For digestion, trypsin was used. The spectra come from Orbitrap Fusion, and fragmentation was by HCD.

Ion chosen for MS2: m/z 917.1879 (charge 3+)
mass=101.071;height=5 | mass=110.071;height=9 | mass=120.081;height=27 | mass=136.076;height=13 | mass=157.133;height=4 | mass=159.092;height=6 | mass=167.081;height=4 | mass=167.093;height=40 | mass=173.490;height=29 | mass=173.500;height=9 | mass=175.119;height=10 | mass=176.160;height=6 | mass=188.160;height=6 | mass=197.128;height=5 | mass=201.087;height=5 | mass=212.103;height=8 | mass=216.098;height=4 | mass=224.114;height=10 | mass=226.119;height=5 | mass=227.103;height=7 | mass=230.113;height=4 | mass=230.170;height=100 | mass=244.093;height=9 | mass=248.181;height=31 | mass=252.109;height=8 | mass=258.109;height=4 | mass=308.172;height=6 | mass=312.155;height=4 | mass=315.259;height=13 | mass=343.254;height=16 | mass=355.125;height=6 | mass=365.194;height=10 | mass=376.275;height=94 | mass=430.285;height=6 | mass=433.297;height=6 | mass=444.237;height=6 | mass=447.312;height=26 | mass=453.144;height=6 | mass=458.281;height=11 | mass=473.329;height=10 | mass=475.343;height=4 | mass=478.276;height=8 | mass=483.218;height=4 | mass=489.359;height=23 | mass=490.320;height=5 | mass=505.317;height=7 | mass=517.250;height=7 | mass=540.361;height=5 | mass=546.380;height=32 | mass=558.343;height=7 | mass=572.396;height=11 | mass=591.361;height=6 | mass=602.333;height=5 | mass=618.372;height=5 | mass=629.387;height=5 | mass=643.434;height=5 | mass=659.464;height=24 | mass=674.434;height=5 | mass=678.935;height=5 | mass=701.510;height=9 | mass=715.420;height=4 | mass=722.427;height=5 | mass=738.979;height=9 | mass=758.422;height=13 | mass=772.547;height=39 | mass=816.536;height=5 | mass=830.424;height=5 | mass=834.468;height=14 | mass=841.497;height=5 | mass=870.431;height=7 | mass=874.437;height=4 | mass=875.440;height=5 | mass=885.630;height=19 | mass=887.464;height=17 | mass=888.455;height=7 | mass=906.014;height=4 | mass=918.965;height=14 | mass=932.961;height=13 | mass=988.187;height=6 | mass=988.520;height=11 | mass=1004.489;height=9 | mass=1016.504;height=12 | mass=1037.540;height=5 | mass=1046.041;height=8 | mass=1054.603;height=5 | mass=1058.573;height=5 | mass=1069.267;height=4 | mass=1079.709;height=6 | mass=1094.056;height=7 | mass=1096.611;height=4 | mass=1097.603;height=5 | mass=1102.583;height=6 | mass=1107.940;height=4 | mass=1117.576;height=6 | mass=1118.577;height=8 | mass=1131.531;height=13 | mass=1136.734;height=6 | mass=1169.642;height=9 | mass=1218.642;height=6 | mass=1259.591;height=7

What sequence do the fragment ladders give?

Precursor: m/z 917.1879; charge: 3+; neutral mass: 2748.542 Da.

y ions: C-terminus first, starting mass water plus a proton (19.018):
y1 376.275: +357.257 = K(+229.16)
y2 447.312: +71.037 = A
y3 546.380: +99.068 = V
y4 659.464: +113.084 = L/I
y5 772.547: +113.083 = L/I
y6 885.630: +113.083 = L/I
y7 1079.709: +194.079 = H(+57.02)
y8 1136.734: +57.025 = G
MH+ - last y ion: 1612.82 = an unresolved gap

From a start of one proton (1.007), the b ions read from the N-terminal end:
b1 343.254: +342.247 = L/I with the terminal +229.16
b2 430.285: +87.031 = S
b3 558.343: +128.058 = Q
b4 629.387: +71.044 = A
b5 758.422: +129.035 = E
b6 887.464: +129.042 = E
b7 1016.504: +129.040 = E
b8 1131.531: +115.027 = D
b9 1259.591: +128.060 = Q

Across the two ladders, b 1259.591 to the complement of y 1136.734: 354.23 = an unresolved gap

From these steps alone: [TMT6plex]-LSQAEEEDQ[gap 354.23]GH[Carbamidomethyl]LLLVAK[TMT6plex]. Any L could be I.

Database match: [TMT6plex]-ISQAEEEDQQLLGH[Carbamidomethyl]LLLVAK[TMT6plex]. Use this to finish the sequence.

354.23: QLL, 354.227 by calculation
Its calculated mass is 2748.543 Da, and the precursor gives 2748.542.

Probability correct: 90%
Fragment ions: tag ion at 230.170, y1 at 376.275, y5 at 772.547, y3 at 546.380, y2 at 447.312, y4 at 659.464, y6 at 885.630, b6 at 887.464, b1 at 343.254, a1 at 315.259, b8 at 1131.531, b5 at 758.422, b14 2+ at 932.961, b7 at 1016.504, int LGH[Carbamidomethyl] at 365.194, imm(H) at 110.071, int LLGH[Carbamidomethyl] at 478.276, b16 2+ at 1046.041, b3 at 558.343, b6-NH3 at 870.431, b9 at 1259.591, y8 at 1136.734, b2 at 430.285, b17 2+ at 1102.583, y7 at 1079.709, y7 2+ at 540.361, imm(Q) at 101.071, b16-NH3 2+ at 1037.540, b4 at 629.387, y17 2+ at 1096.611